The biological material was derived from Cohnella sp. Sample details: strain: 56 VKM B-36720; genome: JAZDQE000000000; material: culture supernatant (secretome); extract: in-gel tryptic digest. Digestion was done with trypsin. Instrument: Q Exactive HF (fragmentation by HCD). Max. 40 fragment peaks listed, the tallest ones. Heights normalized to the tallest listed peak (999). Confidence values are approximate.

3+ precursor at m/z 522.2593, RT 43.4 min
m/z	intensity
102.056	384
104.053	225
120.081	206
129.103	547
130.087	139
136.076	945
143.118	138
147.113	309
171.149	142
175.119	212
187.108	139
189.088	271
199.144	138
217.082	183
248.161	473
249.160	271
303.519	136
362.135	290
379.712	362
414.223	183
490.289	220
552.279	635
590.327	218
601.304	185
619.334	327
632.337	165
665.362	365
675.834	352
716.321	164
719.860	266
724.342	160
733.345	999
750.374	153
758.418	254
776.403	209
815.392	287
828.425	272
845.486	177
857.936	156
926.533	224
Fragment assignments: y1 +K at 147.113, y2 +T at 248.161, y4 +LE at 490.289, y5 +E at 619.334, y6 +M at 750.374, y11++ at 675.834, y12++ +D at 733.345, b7 at 815.392, y1-H2O at 129.103, y1-NH3 at 130.087, y12-H2O++ at 724.342, a2 at 187.108, Imm-E at 102.056, Imm-M at 104.053
Best hit: VDDRLTDMELETK
How sure: 0.99
Cleavages seen: 7 of 12
From protein: PspA/IM30 family protein (KB449_21310, A0ABT6TKY6)
Residues: 170-182
Observed mass: 1563.756 Da